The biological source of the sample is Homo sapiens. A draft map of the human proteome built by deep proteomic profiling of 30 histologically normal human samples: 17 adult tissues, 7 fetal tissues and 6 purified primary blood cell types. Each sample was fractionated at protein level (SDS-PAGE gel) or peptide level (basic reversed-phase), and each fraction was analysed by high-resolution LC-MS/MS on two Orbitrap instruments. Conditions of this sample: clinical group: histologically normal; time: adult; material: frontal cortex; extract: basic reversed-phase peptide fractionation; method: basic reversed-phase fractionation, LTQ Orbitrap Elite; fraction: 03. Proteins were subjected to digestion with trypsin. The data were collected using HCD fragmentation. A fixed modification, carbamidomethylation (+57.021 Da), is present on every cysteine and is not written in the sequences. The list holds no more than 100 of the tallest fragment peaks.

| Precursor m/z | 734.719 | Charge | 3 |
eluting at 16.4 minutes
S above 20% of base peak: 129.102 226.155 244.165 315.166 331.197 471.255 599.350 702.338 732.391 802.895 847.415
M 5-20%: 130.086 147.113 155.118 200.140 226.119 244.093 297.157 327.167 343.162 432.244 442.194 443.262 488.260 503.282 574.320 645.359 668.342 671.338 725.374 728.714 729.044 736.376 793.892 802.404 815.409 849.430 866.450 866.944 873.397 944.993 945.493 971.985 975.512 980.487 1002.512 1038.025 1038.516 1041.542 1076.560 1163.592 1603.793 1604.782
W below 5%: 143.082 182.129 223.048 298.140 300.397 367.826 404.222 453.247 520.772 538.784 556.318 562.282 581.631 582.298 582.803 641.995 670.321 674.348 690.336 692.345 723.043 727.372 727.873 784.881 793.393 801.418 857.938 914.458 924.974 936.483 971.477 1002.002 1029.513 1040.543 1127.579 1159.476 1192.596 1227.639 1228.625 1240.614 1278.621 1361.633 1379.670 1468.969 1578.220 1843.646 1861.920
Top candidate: KADGVKPQTNSTKN[Deamidated]SAAATSPK 0.99
Modifications: deamidation on N14
Molecular formula: C91H156N28O35
Share of listed intensity explained: 67%
Bond coverage: 16 of 21
Source protein: Calcium/calmodulin-dependent protein kinase type II subunit beta (CAMK2B, Q13554)
Protein's organism: Homo sapiens
Measured neutral mass: 2201.135 Da
Residues the ladder does not order: K1-A2, G4-V5, P7-N10
Fragment assignments: 129.102 [y1-H2O] | 130.086 [y1-NH3] | 143.082 [int(AA)] | 147.113 [y1] | 182.129 [b2-H2O] | 200.140 [b2] | 226.119 [int(PQ)] | 226.155 [y2-H2O] | 244.093 [int(ADG)] | 244.165 [y2] | 297.157 [b3-H2O] | 298.140 [b3-NH3] | 315.166 [b3] | 327.167 [int(PQT)] | 331.197 [y3] | 343.162 [int(ADGV)] | 404.222 [b8-NH3^2] | 432.244 [y4] | 443.262 [a5] | 453.247 [b5-H2O] | 471.255 [b5] | 488.260 [y10^2] | 503.282 [y5] | 538.784 [y11^2] | 574.320 [y6] | 582.298 [y12^2] | 582.803 [y12^2 13C] | 599.350 [b6] | 645.359 [y7] | 668.342 [y20^3] | 727.372 [b14-NH3^2] | 727.873 [b14-NH3^2 13C] | 728.714 [p-H2O^3] | 729.044 [p-NH3^3] | 732.391 [y8] | 793.393 [y16-H2O^2] | 793.892 [y16-NH3^2] | 802.404 [y16^2] | 847.415 [y9] | 857.938 [y17-NH3^2] | 866.450 [y17^2] | 936.483 [b19^2] | 971.477 [b20-NH3^2] | 971.985 [b20-NH3^2 13C] | 975.512 [y10] | 1002.002 [y20^2] | 1076.560 [y11] | 1163.592 [y12] | 1227.639 [b12] | 1603.793 [y16]